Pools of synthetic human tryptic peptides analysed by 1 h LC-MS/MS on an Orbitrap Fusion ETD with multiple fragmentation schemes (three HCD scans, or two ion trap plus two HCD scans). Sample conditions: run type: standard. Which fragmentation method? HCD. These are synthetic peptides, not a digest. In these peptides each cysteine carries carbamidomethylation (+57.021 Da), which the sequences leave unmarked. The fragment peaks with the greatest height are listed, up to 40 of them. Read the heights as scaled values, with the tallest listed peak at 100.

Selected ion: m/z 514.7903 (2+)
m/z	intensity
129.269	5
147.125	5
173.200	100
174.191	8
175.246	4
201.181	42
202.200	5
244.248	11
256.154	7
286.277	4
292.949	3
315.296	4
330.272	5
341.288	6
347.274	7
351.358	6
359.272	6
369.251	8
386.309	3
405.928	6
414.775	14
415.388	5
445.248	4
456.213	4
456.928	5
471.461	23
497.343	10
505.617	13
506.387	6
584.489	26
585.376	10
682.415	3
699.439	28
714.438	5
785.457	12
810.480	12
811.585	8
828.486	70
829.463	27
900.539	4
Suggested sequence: SLEDLRAPK
Confidence: 0.60
Observed mass: 1027.566 Da
Peak labels: -